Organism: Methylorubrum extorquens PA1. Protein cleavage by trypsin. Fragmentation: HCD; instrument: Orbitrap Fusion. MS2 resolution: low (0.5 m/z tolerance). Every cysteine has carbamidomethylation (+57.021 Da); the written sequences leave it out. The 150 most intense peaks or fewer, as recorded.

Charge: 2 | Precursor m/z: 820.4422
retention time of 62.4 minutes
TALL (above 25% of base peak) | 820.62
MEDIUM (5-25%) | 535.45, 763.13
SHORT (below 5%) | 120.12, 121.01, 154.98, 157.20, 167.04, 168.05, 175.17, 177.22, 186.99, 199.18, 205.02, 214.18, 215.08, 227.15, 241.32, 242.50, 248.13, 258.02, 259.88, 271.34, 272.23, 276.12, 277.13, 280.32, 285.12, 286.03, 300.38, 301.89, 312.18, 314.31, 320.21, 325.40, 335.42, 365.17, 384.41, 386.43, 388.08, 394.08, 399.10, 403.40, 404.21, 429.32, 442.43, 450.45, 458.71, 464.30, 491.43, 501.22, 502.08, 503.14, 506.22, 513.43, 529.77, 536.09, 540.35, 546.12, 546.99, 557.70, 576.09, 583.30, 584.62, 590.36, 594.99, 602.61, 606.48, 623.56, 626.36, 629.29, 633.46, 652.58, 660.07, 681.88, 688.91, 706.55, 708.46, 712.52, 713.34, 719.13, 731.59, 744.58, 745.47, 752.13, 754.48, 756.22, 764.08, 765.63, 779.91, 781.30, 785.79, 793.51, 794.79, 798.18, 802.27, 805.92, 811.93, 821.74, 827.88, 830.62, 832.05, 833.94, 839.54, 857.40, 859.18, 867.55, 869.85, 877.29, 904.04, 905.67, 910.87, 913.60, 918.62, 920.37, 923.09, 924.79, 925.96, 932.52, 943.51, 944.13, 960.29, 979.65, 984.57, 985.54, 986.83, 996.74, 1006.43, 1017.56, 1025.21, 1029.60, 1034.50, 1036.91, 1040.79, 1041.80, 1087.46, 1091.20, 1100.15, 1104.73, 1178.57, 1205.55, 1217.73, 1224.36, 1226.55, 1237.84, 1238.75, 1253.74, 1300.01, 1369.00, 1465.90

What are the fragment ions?
y1 +R = 175.17; y3 +VE = 403.40; y9 = 943.51; y10 +P = 1040.79; y14 = 1369.00; y15²⁺ +R = 763.13; b2 +DR = 272.23; b5 +GAL = 513.43; b9 = 867.55; b13 = 1237.84; b15 +VE = 1465.90; y1-H2O = 157.20; y3-NH3 = 386.43; b3-NH3 = 312.18; b6-NH3 = 583.30; b12-H2O = 1104.73; y3 isotope = 404.21; y10 isotope = 1041.80; b13 isotope = 1238.75

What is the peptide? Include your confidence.
DRGALSPAVIAADVER
Conf.: good, 95%
Runners-up: none

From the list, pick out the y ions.
y1, y3, y9, y10, y14 and y15.

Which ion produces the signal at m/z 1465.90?
m/z 1465.90, ion b15, the first 15 residues (DRGALSPAVIAADVE), charge 1+.